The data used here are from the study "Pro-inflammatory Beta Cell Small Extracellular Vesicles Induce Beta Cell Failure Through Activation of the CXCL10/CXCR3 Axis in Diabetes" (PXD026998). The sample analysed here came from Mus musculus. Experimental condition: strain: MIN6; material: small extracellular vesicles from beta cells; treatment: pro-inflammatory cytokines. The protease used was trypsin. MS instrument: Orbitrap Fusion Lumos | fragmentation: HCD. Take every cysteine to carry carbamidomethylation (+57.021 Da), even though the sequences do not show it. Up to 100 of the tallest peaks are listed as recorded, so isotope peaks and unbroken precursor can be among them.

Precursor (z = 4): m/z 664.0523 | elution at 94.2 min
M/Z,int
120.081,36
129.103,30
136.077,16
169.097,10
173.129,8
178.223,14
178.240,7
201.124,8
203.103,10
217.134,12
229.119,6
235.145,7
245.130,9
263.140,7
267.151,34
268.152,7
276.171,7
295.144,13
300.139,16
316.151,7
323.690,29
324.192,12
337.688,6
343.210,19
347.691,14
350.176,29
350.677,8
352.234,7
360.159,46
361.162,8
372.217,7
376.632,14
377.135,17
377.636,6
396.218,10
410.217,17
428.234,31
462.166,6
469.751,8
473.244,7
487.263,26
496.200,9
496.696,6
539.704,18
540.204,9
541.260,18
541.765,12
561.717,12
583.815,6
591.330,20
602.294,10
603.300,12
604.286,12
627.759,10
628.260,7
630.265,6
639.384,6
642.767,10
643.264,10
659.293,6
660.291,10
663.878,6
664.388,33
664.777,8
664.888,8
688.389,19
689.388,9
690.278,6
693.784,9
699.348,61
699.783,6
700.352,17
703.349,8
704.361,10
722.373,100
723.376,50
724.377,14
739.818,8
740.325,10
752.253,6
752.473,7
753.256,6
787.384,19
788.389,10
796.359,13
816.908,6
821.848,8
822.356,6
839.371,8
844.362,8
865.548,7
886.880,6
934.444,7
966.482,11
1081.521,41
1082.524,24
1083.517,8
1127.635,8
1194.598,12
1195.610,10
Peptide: FFKPAMPFDLMVYVTNPDGSPAR plus an iron(III) ion in place of three protons (+52.911 Da), site not determined (confidence 0.90)
Protein: Complement C3 (C3, Q2UVX4); Organism: Bos taurus; Precursor neutral mass: 2652.180 Da
What each peak is: [(120.081, "imm F"), (136.077, "imm Y"), (267.151, "a(2)"), (268.152, "a(2) iso1"), (295.144, "b(2)"), (300.139, "internal PAM"), (343.210, "y(3)"), (360.159, "internal PFD"), (361.162, "internal PFD iso1"), (376.632, "y(7)++"), (410.217, "b(7)++"), (428.234, "internal KPAM"), (473.244, "internal PFDL"), (487.263, "y(5)"), (541.260, "b(9)++"), (541.765, "b(9)++ iso1"), (591.330, "b(5)"), (703.349, "internal PFDLMV"), (704.361, "b(6)-H2O"), (722.373, "b(6)"), (723.376, "b(6) iso1"), (724.377, "b(6) iso2"), (752.253, "y(7)"), (753.256, "y(7) iso1"), (844.362, "y(15)++"), (966.482, "b(8)"), (1081.521, "b(9)"), (1082.524, "b(9) iso1"), (1194.598, "b(10)"), (1195.610, "b(10) iso1")]